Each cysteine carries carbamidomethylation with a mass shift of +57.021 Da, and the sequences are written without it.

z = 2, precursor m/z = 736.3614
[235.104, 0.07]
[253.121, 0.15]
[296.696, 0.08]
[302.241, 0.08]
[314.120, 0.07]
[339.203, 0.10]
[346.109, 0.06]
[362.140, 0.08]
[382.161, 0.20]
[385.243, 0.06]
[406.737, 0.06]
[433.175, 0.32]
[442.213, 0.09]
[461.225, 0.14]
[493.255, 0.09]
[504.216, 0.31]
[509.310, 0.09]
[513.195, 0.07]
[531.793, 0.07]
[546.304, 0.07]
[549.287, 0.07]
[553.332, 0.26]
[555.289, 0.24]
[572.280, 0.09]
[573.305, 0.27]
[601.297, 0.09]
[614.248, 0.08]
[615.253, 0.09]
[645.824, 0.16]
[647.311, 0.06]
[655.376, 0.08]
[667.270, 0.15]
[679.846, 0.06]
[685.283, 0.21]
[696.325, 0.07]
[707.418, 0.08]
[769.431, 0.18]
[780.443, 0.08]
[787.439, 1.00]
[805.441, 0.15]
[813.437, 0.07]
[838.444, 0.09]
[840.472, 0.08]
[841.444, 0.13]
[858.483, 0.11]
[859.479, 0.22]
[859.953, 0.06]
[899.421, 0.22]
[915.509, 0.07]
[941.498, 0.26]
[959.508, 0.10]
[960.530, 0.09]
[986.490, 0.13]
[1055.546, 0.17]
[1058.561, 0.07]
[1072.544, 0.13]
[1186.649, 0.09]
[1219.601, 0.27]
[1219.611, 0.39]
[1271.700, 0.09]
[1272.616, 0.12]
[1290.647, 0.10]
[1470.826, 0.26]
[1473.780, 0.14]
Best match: SFPQLK[+86.0368]ATMEAY
P(correct): 90%
Calculated monoisotopic mass: 1470.7065 Da | Intensity explained: 57% | Bond coverage: 8 of 11 | Protein: Annexin A7 (Anxa7, Q07076) | Species: Mus musculus | Termini: one end was not made by the enzyme | Residues the ladder does not order: S1-F2, P3-L5
Explained peaks: 787.439 is b6; 433.175 is int(ATME); 573.305 is b5; 1219.601 is b10; 553.332 is int(PQLK[+86.0368]); 941.498 is b8-H2O; 555.289 is b5-H2O; 899.421 is y7; 685.283 is y6; 382.161 is y3; 769.431 is b6-H2O; 645.824 is b11++; 253.121 is y2; 667.270 is y6-H2O; 841.444 is b7-NH3; 1072.544 is b9-H2O; 1272.616 is b11-H2O; 858.483 is b7; 959.508 is b8; 1290.647 is b11; 339.203 is int(PQL); 601.297 is b10-H2O++; 442.213 is b4-H2O; 840.472 is b7-H2O; 362.140 is int(TME); 614.248 is y5; 235.104 is b2; 513.195 is y4

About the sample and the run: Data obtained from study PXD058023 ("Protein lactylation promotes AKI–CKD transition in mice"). The analysed material came from Mus musculus. The sample: material: kidney. Protein cleavage by trypsin. Mass spectrometer: timsTOF Pro. These are deconvoluted peaks, so an ion of higher charge, the precursor included, can appear at its 1+ m/z.